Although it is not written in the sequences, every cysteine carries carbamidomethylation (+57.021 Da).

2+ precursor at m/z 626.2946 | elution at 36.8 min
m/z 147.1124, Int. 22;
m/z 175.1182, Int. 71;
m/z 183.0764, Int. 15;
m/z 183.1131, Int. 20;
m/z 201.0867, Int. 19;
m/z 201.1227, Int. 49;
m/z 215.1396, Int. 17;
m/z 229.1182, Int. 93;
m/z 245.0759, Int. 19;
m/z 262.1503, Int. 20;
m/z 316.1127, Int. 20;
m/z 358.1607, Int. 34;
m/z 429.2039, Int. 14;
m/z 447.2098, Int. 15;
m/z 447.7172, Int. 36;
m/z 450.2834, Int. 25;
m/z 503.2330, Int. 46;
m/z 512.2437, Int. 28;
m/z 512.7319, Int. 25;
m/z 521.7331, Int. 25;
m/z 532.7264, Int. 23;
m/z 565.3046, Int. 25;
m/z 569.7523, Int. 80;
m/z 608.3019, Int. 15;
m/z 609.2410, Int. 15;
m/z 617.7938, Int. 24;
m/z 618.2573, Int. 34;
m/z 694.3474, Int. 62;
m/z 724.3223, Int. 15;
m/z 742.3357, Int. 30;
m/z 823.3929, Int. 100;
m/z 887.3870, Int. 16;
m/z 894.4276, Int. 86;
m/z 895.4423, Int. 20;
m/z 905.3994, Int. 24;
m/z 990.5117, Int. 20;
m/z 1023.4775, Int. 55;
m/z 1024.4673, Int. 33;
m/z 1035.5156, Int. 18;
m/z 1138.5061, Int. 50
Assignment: LDEAEEDFKR
Reliability: 0.99
PTMs: none; Molecular formula: C53H82N14O21; Calculated mass: 1250.5779 Da; Error: -2.6 ppm; Share of listed intensity explained: 70%; Backbone bonds with an ion: 8 of 9; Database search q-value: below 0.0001; Measured neutral mass: 1250.575 Da; Stretches of unproven order: F8-K9
Interpreted peaks: 175.1182 -> y1; 450.2834 -> y3; 565.3046 -> y4; 694.3474 -> y5; 823.3929 -> y6; 894.4276 -> y7; 447.7172 -> y7(2+); 1023.4775 -> y8; 512.2437 -> y8(2+); 1138.5061 -> y9; 569.7523 -> y9(2+); 229.1182 -> b2; 358.1607 -> b3; 429.2039 -> b4; 503.2330 -> y8-H2O(2+); 201.1227 -> a2; 617.7938 -> prec-NH3(2+); 183.0764 -> EA-H2O internal; 201.0867 -> EA internal; 245.0759 -> DE internal; 316.1127 -> DEA internal

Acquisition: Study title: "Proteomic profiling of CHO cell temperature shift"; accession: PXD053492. The sample is from Cricetulus griseus. The sample: strain: CHO-K1 (monoclonal antibody producing); material: cells; medium: SFM-II; treatment: 37 °C (no shift). The digest was prepared with trypsin. Run on Orbitrap Eclipse, fragmented with HCD.